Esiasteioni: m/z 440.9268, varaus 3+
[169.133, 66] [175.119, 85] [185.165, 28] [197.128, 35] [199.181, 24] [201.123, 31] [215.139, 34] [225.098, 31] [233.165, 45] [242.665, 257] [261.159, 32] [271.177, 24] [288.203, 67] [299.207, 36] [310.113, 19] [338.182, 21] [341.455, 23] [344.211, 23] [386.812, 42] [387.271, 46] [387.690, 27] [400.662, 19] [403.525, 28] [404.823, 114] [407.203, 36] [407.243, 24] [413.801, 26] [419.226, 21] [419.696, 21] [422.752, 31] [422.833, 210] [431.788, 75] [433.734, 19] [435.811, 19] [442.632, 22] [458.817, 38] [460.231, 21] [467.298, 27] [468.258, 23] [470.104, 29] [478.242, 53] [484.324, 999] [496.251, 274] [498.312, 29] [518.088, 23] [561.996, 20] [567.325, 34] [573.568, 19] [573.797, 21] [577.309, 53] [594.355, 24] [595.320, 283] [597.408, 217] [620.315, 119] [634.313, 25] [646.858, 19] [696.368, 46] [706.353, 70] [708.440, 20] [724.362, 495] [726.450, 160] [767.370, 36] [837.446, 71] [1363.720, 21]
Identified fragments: y1 (175.119); y2 (288.203); y3 (387.271); y4 (484.324); y4^2+ (242.665); y5 (597.408); y5^2+ (299.207); y6 (726.450); b2 (225.098); b3 (338.182); b5 (496.251); b6 (595.320); b7 (724.362); b8 (837.446); b8^2+ (419.226); y2-17 (271.177); y4-17 (467.298); y6-18 (708.440); b4-18 (407.203); b5-18 (478.242); b6-18 (577.309); b7-18 (706.353); a5 (468.258); a6 (567.325); a7 (696.368); int(PV-28) (169.133); int(PV) (197.128); int(SI) (201.123)
Proposed sequence: HSISAVELPVLR, probability 0.99
Molecular formula: C59H101N17O17
Calculated mass: 1319.7561 Da
Precursor error: +1.8 ppm
Explained intensity: 73%
Bond coverage: 9 of 11
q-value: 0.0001
Species: Toxoplasma gondii
Residues whose order the peaks leave open: H1-S2, S4-A5

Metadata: Sample species: Toxoplasma gondii ME49. Biotinylated proteins enriched on streptavidin magnetic beads, separated by SDS-PAGE, in-gel reduced, alkylated and trypsin-digested; peptides analysed by LC-MS/MS on Orbitrap Astral and Orbitrap Eclipse. Sample details: extract: streptavidin enrichment of biotinylated proteins, in-gel tryptic digest. The proteins were cleaved with trypsin.